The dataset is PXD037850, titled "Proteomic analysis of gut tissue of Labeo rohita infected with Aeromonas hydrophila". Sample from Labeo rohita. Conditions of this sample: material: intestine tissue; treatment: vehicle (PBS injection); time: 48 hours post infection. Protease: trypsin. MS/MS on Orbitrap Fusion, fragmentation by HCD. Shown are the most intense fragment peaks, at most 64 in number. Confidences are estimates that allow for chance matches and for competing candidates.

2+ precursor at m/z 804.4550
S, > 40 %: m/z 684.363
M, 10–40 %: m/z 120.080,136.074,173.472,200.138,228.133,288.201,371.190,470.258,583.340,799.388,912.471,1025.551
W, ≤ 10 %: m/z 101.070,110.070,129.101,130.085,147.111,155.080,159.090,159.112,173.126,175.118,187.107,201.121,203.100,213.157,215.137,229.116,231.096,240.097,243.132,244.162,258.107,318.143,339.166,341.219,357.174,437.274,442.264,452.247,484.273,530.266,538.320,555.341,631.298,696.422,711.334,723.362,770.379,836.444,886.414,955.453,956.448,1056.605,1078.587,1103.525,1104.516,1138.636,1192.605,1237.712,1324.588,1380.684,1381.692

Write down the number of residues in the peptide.
14 residues.

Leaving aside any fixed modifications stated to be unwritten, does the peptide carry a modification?
No modifications to list.

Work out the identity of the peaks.
101.070	immonium Q
175.118	y(1)
200.138	internal QV-CO
201.121	internal LD-CO
213.157	internal VL
215.137	a(2)
228.133	internal QV
229.116	internal LD
240.097	internal EQ-H2O
243.132	b(2)
258.107	internal EQ
288.201	y(2)
339.166	internal EQV-H2O
357.174	internal EQV
371.190	b(3)
442.264	a(4)
452.247	b(4)-H2O
470.258	b(4)
583.340	b(5)
684.363	y(6)
696.422	b(6)
799.388	y(7)
912.471	y(8)
1025.551	y(9)
1138.636	y(10)
1237.712	y(11)

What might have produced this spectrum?
LEQVLILDPPSDLR (99%)

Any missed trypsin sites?
Missed sites: 0.

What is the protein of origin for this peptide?
Vesicle-associated membrane protein-associated protein A (ROHU_028512, A0A498MCT5), residues 4 to 17.

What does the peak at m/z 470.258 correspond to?
Ion: b(4). m/z: 470.258. Corresponds to the first 4 residues (LEQV), charge 1+.